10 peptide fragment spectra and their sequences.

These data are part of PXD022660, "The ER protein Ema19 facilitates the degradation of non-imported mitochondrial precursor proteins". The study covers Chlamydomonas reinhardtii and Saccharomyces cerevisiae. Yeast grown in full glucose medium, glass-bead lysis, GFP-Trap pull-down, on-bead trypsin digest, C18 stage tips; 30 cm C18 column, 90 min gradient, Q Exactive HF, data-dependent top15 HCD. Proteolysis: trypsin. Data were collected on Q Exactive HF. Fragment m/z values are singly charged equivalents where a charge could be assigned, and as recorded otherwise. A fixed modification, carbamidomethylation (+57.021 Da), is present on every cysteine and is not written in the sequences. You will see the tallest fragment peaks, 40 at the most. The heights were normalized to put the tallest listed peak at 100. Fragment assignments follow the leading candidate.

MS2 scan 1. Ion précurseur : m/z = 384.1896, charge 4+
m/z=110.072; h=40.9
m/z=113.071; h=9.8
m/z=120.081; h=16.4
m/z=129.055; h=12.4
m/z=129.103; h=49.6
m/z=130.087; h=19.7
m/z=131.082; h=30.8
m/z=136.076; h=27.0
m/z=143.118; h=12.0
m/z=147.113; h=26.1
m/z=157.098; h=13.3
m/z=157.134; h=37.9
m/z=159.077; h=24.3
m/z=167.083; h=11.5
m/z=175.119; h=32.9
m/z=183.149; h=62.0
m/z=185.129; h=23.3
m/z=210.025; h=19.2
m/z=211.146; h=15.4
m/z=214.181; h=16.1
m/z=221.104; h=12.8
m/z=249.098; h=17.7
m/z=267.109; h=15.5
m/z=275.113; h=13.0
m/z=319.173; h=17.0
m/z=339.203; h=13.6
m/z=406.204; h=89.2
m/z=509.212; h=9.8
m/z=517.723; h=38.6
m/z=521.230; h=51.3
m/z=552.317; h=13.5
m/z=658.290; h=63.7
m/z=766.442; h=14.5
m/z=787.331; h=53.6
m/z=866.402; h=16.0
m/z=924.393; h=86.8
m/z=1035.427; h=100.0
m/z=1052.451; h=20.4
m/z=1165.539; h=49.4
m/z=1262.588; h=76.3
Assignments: 175.119 = y1 +R, 319.173 = y3 +GS, 406.204 = y4 +S, 521.230 = y5 +D, 658.290 = y6 +H, 787.331 = y7 +E, 924.393 = y8 +H, 1052.451 = y9 +Q, 1165.539 = y10 +I, 1262.588 = y11 +P, 185.129 = b2 +IA, 1035.427 = y9-17, 517.723 = y9-18^2+, 157.134 = a2, 131.082 = int AS-28, 159.077 = int AS, 183.149 = int PI-28, 211.146 = int PI, 249.098 = int HE-18, 267.109 = int HE, 339.203 = int PIQ, 110.072 = Imm-H
Best match: IASPIQHEHDSGSR
Reliability: 0.99
Backbone bonds with an ion: 11 of 13

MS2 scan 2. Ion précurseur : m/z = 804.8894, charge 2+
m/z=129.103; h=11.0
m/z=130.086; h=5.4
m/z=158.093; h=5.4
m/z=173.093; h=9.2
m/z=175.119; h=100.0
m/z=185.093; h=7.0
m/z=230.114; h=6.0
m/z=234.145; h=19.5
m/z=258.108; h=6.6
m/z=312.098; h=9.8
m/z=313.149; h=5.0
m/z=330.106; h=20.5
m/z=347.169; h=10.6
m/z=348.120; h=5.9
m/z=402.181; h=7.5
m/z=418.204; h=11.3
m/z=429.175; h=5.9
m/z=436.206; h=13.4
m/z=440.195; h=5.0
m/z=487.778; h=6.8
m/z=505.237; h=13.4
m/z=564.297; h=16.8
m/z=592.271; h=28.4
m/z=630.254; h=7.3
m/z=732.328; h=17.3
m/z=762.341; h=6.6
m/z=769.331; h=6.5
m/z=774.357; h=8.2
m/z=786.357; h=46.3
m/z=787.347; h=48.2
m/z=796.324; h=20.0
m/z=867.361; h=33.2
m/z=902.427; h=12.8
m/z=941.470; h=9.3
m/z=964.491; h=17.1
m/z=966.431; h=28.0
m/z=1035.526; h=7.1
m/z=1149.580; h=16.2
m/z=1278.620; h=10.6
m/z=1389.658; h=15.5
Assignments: 234.145 = y2 +SK, 436.206 = y4 +SD, 564.297 = y5 +K, 964.491 = y9, 1035.526 = y10 +A, 1149.580 = y11 +N, 1278.620 = y12 +E, 732.328 = b7, 129.103 = y1-18, 130.086 = y1-17, 1389.658 = y13-17, 185.093 = b2-18, 313.149 = b3-18
Best match: TTQENASEAIKSDSK
Reliability: 0.99
Backbone bonds with an ion: 8 of 14

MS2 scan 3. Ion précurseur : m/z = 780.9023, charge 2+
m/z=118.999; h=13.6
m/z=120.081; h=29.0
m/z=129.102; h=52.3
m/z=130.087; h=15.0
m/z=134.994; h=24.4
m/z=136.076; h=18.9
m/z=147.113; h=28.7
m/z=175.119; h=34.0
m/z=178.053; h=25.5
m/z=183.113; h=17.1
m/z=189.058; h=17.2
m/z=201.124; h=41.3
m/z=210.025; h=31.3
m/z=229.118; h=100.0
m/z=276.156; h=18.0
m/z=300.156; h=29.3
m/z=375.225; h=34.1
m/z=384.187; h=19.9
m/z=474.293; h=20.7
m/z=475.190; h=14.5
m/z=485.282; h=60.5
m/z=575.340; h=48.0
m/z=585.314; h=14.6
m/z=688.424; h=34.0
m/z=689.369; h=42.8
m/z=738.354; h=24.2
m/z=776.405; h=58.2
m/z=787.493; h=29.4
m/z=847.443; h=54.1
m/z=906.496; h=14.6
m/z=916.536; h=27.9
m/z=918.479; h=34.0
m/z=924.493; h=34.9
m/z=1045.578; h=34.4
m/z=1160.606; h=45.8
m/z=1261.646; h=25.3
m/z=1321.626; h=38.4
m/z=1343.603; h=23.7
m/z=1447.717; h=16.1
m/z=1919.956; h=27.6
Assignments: 147.113 = y1 +K, 276.156 = y2 +E, 375.225 = y3 +V, 474.293 = y4 +V, 575.340 = y5 +T, 688.424 = y6 +I, 787.493 = y7 +V, 916.536 = y8 +E, 1045.578 = y9 +E, 1160.606 = y10 +D, 1261.646 = y11 +T, 1447.717 = y13 +DA, 229.118 = b2 +ID, 300.156 = b3 +A, 129.102 = y1-18, 130.087 = y1-17, 201.124 = a2
Best match: IDATDEEVITVVEK
Reliability: 0.99
Backbone bonds with an ion: 13 of 13

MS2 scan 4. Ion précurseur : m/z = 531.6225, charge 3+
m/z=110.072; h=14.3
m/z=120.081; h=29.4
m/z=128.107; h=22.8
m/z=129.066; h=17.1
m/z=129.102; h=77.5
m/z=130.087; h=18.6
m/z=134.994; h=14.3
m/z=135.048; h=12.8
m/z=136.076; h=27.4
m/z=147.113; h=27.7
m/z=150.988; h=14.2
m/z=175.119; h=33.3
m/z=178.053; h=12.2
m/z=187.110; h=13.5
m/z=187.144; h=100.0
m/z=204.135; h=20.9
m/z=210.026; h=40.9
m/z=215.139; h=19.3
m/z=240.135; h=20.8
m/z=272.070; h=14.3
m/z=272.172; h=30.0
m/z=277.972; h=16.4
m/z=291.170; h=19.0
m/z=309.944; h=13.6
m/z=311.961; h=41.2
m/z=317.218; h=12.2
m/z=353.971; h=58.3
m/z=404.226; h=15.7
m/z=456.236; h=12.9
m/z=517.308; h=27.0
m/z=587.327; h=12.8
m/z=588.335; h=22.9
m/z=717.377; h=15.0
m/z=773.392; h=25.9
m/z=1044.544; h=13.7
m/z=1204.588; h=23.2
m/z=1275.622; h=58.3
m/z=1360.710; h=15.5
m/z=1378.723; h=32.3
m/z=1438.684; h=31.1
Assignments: 147.113 = y1 +K, 204.135 = y2 +G, 317.218 = y3 +L, 588.335 = y6 +AAE, 717.377 = y7 +E, 1378.723 = y12, 215.139 = b2 +TI, 129.102 = y1-18, 130.087 = y1-17, 187.110 = y2-17, 1360.710 = y12-18, 187.144 = a2, 120.081 = Imm-F
Best match: TIEKFEKEAAELGK
Reliability: 0.99
Backbone bonds with an ion: 6 of 13

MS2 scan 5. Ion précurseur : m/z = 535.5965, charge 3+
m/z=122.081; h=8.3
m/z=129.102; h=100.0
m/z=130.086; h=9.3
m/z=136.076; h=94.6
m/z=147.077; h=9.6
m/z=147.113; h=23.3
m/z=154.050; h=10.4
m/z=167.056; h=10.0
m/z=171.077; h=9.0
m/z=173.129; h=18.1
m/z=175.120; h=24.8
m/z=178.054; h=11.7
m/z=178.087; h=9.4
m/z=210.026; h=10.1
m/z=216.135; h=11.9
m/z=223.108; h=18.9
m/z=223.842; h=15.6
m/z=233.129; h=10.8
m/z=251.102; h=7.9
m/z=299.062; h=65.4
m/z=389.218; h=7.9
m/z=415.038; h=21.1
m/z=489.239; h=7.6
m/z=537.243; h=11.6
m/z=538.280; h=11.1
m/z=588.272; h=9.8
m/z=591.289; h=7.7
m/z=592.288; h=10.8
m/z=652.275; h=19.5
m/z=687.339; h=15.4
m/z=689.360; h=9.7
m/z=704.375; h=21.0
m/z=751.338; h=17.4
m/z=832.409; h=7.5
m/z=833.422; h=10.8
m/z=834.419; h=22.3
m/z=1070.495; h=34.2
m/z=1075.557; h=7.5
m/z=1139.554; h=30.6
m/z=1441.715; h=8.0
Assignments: 175.120 = y1 +R, 537.243 = y4 +NM(+15.99)T, 652.275 = y5 +D, 751.338 = y6 +V, 1139.554 = y9 +PYK, 1441.715 = y12 +SSK, 251.102 = b2 +YS, 588.272 = y5-64, 687.339 = y6-64, 1075.557 = y9-64, 223.108 = a2, 389.218 = int KPY, 136.076 = Imm-Y
Best match: YSSKPYKVDNM(+15.99)TR
Reliability: 0.99
Backbone bonds with an ion: 7 of 12

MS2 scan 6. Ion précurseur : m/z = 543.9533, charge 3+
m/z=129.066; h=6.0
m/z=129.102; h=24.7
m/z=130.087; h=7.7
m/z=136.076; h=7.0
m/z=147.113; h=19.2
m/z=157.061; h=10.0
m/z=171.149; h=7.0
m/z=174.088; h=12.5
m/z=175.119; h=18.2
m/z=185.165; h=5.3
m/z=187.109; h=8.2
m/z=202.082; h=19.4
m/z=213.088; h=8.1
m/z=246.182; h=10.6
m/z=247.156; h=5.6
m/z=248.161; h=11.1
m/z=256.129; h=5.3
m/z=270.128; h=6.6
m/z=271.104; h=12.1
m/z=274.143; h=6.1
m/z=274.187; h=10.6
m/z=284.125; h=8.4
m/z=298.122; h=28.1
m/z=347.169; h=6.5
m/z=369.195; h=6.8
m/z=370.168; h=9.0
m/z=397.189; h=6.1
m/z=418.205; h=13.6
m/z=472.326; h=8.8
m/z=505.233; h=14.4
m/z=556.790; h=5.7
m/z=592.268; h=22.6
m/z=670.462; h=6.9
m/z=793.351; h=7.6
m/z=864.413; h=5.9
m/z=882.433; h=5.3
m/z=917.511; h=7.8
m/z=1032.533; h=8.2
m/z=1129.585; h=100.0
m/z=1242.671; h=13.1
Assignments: 147.113 = y1 +K, 248.161 = y2 +T, 917.511 = y9, 1032.533 = y10 +D, 1129.585 = y11 +P, 1242.671 = y12 +I, 202.082 = b2 +NS, 129.102 = y1-18, 130.087 = y1-17, 271.104 = b3-18, 370.168 = b4-18, 174.088 = a2, 187.109 = int SV, 213.088 = int PD, 284.125 = int PDA
Best match: NSSVIPDANGGLKETK
Reliability: 0.90
Backbone bonds with an ion: 7 of 15

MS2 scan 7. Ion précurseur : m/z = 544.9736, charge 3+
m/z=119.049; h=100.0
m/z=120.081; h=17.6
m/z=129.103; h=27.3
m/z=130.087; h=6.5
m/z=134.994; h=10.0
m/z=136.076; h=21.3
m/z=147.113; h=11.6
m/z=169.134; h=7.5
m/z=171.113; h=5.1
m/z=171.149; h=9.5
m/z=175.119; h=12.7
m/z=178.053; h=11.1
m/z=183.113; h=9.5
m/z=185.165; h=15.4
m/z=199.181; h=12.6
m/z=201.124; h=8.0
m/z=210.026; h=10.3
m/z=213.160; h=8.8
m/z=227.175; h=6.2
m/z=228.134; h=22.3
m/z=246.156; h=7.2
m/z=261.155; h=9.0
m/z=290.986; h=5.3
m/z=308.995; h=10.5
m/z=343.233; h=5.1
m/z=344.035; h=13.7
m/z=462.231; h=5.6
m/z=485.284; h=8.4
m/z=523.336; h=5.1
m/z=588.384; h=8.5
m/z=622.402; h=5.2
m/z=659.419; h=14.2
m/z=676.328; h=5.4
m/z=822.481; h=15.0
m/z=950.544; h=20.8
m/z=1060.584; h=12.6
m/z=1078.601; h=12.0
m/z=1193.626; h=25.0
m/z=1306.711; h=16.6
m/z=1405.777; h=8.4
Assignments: 147.113 = y1 +K, 588.384 = y5, 659.419 = y6 +A, 822.481 = y7 +Y, 950.544 = y9 +GA, 1078.601 = y10 +Q, 1193.626 = y11 +D, 1306.711 = y12 +I, 1405.777 = y13 +V, 228.134 = b3 +GAV, 129.103 = y1-18, 130.087 = y1-17, 1060.584 = y10-18, 136.076 = Imm-Y
Best match: GAVVIDQGAYAALTRK
Reliability: 0.99
Backbone bonds with an ion: 9 of 15

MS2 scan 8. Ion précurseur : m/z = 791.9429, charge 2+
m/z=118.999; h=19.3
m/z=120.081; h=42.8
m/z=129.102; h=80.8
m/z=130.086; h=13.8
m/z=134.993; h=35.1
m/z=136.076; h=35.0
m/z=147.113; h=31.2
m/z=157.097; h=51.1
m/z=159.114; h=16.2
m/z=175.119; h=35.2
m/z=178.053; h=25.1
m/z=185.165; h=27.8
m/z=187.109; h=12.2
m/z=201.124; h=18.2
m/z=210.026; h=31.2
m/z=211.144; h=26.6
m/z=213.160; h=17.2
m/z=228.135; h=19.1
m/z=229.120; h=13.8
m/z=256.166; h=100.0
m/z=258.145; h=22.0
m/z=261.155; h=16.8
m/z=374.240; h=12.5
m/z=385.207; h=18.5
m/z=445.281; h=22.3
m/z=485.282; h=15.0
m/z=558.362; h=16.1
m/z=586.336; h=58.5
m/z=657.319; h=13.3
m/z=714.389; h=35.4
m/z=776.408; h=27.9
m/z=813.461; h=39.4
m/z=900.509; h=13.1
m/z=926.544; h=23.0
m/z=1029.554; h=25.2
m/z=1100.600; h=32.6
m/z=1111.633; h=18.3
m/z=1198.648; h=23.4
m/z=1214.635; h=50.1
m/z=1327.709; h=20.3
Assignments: 147.113 = y1 +K, 261.155 = y2 +N, 374.240 = y3 +L, 445.281 = y4 +A, 558.362 = y5 +L, 900.509 = y8 +DVQ, 1029.554 = y9 +E, 1100.600 = y10 +A, 1214.635 = y11 +N, 1327.709 = y12 +I, 157.097 = b2 +GV, 256.166 = b3 +V, 130.086 = y1-17, 129.102 = a2, 185.165 = int VI-28, 213.160 = int VI, 228.135 = int IN
Best match: GVVINAEDVQLALNK
Reliability: 0.99
Backbone bonds with an ion: 11 of 14

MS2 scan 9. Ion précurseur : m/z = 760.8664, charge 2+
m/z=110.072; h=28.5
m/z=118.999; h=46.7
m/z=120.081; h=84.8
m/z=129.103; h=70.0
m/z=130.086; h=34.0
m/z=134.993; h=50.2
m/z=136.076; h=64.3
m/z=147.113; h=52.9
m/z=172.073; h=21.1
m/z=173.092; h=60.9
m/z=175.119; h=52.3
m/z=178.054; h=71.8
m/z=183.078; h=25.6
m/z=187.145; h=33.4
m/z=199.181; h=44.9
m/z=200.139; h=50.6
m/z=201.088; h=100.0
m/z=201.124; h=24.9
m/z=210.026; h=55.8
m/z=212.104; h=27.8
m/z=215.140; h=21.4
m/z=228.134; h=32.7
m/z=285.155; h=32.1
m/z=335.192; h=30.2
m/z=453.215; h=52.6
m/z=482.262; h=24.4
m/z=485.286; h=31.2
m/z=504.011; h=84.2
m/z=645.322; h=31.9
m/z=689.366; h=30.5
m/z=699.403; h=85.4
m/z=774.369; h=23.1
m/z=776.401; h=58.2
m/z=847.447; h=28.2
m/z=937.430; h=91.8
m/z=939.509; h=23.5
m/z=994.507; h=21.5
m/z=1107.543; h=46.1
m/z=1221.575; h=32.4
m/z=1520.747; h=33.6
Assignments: 147.113 = y1 +K, 335.192 = y3 +TS, 482.262 = y4 +F, 645.322 = y5 +Y, 774.369 = y6 +E, 937.430 = y7 +Y, 1107.543 = y9 +GL, 1221.575 = y10 +N, 201.088 = b2 +EA, 129.103 = y1-18, 130.086 = y1-17, 183.078 = b2-18, 453.215 = b5-18, 173.092 = a2, 172.073 = int NG, 285.155 = int AVN, 120.081 = Imm-F, 136.076 = Imm-Y
Best match: EAVNGLYEYFTSK
Reliability: 0.99
Backbone bonds with an ion: 9 of 12

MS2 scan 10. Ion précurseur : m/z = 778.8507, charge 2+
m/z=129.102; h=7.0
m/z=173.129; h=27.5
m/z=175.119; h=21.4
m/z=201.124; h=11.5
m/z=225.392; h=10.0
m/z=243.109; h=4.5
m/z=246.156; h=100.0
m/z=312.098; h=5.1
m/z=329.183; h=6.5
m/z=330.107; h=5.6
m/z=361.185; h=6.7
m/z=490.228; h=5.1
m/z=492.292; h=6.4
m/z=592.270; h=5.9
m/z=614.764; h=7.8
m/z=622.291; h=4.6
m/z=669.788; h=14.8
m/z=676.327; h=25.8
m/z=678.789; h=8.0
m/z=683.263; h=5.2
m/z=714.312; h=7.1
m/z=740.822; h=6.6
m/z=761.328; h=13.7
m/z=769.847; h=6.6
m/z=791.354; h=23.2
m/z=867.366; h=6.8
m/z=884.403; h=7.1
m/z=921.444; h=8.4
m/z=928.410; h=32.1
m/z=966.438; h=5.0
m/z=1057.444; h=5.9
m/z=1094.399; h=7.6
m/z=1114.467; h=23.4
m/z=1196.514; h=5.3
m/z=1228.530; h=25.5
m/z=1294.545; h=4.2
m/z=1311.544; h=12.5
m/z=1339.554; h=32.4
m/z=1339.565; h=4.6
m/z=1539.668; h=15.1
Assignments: 175.119 = y1 +R, 246.156 = y2 +A, 361.185 = y3 +D, 490.228 = y4 +E, 676.327 = y6 +SV, 791.354 = y7 +D, 928.410 = y8 +H, 1057.444 = y9 +E, 1114.467 = y10 +G, 1228.530 = y11 +N, 614.764 = y11^2+, 678.789 = y12^2+ +Q, 201.124 = b2 +SI, 329.183 = b3 +Q, 1196.514 = b11, 1311.544 = b12 +D, 1339.554 = y12-17, 669.788 = y12-18^2+, 173.129 = a2, 769.847 = precursor-18^2+, 243.109 = int QN
Best match: SIQNGEHDSVEDAR
Reliability: 0.99
Backbone bonds with an ion: 11 of 13